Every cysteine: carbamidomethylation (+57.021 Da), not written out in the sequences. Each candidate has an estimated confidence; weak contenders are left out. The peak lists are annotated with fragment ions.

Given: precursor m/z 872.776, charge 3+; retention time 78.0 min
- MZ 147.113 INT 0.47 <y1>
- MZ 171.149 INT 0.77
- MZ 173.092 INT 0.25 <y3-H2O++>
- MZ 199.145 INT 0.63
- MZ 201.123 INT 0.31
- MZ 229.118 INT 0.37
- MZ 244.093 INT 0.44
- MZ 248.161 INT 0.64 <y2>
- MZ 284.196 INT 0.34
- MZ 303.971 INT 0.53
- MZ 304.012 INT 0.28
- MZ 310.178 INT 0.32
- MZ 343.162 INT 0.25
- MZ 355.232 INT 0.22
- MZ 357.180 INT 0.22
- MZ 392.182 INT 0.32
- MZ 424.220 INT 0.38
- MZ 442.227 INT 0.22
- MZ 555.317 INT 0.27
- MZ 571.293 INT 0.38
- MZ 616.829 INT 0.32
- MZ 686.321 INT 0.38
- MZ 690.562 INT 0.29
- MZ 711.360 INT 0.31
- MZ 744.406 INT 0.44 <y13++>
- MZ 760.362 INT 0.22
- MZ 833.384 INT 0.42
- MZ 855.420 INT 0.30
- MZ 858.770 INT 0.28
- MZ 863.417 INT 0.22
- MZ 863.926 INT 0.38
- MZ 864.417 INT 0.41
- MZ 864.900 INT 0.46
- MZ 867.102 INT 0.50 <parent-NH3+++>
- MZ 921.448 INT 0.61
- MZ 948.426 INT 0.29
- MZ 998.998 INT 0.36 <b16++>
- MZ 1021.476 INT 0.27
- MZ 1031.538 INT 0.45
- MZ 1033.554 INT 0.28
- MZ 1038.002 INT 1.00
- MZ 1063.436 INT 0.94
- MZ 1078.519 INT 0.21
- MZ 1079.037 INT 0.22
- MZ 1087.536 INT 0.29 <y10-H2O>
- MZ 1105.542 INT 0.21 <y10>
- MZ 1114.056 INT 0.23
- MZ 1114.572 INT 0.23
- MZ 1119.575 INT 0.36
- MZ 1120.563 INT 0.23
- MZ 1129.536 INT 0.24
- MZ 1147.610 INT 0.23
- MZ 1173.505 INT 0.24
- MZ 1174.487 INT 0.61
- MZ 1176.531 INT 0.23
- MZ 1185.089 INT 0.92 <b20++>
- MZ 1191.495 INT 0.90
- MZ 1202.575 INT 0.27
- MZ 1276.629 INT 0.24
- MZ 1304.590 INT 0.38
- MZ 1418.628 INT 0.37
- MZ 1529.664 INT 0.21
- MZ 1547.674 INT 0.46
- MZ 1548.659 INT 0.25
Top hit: TIQRQEEEDLLRVEEQLGSDTK (possible)

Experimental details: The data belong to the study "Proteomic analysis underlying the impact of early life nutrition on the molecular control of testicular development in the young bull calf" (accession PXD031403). Sample: Bos taurus. The sample: material: testes parenchyma. The digesting enzyme was trypsin. Spectra from Q Exactive, fragmentation method HCD.